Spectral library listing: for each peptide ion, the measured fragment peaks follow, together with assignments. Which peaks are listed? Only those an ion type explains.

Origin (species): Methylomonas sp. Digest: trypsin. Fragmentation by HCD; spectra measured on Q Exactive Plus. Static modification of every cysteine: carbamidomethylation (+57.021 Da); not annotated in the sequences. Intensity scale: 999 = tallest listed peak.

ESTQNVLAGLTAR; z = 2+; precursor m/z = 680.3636
101.071; 132 "immonium Q" / 102.055; 77 "a1" / 129.066; 46 "internal AG" / 158.092; 45 "y1-17" / 175.119; 242 "y1" / 189.087; 64 "a2" / 197.129; 81 "internal LT-18" / 199.072; 122 "b2-18" /
212.103; 99 "internal TQ-18" / 215.140; 58 "internal LT" / 217.082; 50 "b2" / 230.113; 173 "internal TQ" / 242.150; 60 "internal LAG" / 243.110; 67 "internal QN" / 246.156; 51 "y2" / 299.136; 73 "internal STQ-18" /
300.120; 76 "b3-18" / 317.145; 50 "internal STQ" / 330.177; 64 "y3-17" / 344.158; 75 "internal TQN" / 347.204; 106 "y3" / 517.310; 394 "y5" / 542.220; 71 "b5-18" / 543.208; 63 "b5-17" /
588.346; 536 "y6" / 641.289; 104 "b6-18" / 701.430; 999 "y7" / 800.499; 307 "y8" / 914.543; 404 "y9" / 1025.581; 50 "y10-17" / 1042.604; 94 "y10"
Confidence: high, 99%

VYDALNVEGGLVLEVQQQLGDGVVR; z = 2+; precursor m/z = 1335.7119
136.076; 81 "immonium Y" / 175.119; 232 "y1" / 186.124; 48 "internal NV-28" / 214.119; 86 "internal NV" / 228.134; 80 "internal LN" / 235.144; 107 "a2" / 263.138; 85 "b2" / 274.187; 115 "y2" /
279.098; 52 "internal YD" / 299.171; 102 "internal ALN" / 300.155; 125 "internal DAL" / 327.203; 79 "internal LNV" / 343.163; 53 "internal NVE" / 350.135; 223 "internal YDA" / 378.166; 336 "b3" / 398.240; 85 "internal ALNV" /
414.197; 99 "internal DALN" / 421.210; 64 "a4" / 430.277; 999 "y4" / 449.203; 211 "b4" / 456.243; 62 "internal LNVE" / 463.218; 126 "internal YDAL" / 534.295; 81 "a5" / 545.308; 79 "y5" /
562.287; 125 "b5" / 602.326; 370 "y6" / 659.304; 224 "b6-17" / 676.330; 215 "b6" / 715.411; 200 "y7" / 758.372; 91 "b7-17" / 775.400; 228 "b7" / 843.469; 199 "y8" /
904.438; 52 "b8" / 971.528; 209 "y9" / 1018.477; 58 "b10" / 1081.573; 48 "y10-18" / 1082.568; 70 "y10-17" / 1099.587; 371 "y10" / 1131.567; 76 "b11" / 1198.654; 397 "y11" /
1327.697; 400 "y12" / 1440.781; 628 "y13" / 1539.849; 388 "y14" / 1652.933; 119 "y15" / 1709.958; 145 "y16" / 1766.978; 448 "y17" / 1878.001; 53 "y18-18" / 1896.026; 409 "y18" /
1995.105; 121 "y19" / 2109.145; 88 "y20"
Confidence: high, 99%